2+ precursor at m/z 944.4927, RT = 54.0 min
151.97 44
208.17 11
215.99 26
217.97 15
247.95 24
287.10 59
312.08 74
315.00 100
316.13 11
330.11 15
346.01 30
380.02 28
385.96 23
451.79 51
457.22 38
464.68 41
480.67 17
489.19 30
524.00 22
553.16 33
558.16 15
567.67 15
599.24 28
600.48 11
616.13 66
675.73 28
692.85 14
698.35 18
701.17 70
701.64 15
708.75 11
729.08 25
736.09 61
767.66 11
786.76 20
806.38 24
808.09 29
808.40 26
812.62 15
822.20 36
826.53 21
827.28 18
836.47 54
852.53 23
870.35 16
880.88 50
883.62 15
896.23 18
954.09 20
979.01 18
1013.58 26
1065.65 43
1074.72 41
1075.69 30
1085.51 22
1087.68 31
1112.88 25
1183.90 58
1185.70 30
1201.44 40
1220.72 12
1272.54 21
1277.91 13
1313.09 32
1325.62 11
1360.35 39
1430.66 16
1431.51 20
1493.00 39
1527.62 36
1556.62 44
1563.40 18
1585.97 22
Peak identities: {"y2": 217.97, "y3": 315.00, "y4": 385.96, "y5": 457.22, "y13": 1087.68, "y14": 1201.44, "y15": 1272.54, "y17": 1430.66, "b2": 215.99, "b6": 616.13, "b15": 1360.35, "b16": 1431.51, "y16-H2O": 1325.62, "b3-NH3": 312.08, "b6-NH3": 599.24}
Suggested sequence: SKIESAANTTAAAGSAAAPAK [99%]
Modified residues: none; Chemical formula: C78H134N24O30; Calculated monoisotopic mass: 1886.9698 Da; Mass error: +0.6 ppm; Matched intensity: 25%; Cleavages seen: 10 of 20; Species: Cupriavidus necator

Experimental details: Derived from Cupriavidus necator H16. Conditions of this sample: strain: H16 (ATCC 17699); material: cell pellet; medium: defined minimal medium DSM 55 modified. Protease for the digest: trypsin. Instrument for these spectra: Orbitrap Fusion Lumos. Expect fragment mass errors of up to 0.5 m/z.